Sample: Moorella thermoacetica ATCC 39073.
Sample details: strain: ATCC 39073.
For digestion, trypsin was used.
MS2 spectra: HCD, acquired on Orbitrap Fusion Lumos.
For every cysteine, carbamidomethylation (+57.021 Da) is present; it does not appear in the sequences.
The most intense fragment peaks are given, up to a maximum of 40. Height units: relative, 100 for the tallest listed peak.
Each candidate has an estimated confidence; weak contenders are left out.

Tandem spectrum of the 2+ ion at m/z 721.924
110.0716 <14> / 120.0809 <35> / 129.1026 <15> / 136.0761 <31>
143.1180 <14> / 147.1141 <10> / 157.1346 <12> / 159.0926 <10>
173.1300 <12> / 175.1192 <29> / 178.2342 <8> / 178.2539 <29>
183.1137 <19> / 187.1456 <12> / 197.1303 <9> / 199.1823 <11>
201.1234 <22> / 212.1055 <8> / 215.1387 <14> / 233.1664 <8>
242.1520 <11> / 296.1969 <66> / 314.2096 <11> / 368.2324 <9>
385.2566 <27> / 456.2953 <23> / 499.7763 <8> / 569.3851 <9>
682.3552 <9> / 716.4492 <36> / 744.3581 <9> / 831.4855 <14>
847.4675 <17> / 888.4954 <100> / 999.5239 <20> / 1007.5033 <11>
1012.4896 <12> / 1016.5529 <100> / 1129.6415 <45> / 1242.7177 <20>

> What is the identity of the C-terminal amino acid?
Arginine, symbol R.

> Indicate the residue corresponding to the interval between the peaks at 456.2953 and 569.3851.
Difference 113.0898, in line with leucine or isoleucine (L/I) (residue mass 113.0841).

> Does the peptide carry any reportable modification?
No, there is none to report.

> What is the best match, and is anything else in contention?
VTLLQGDFLAPLR (high)

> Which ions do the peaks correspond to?
- imm F, 120.0809
- a2, 173.1300
- y1, 175.1192
- b2-H2O, 183.1137
- TL-CO internal, 187.1456
- TL-H2O internal, 197.1303
- b2, 201.1234
- TL internal, 215.1387
- LQ internal, 242.1520
- b3-H2O, 296.1969
- b3, 314.2096
- y3-NH3, 368.2324
- y3, 385.2566
- y4, 456.2953
- y9-H2O++, 499.7763
- y5, 569.3851
- y6, 716.4492
- y7, 831.4855
- y8, 888.4954
- y9-NH3, 999.5239
- y9, 1016.5529
- y10, 1129.6415
- y11, 1242.7177

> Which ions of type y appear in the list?
y1, y3, y4, y5, y6, y7, y8, y9, y10 and y11.

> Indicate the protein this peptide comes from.
Release factor glutamine methyltransferase (prmC, Q2RFW1), residues 165 to 177 (not unique: other genes encoding it, 1).

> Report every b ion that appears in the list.
b2 and b3.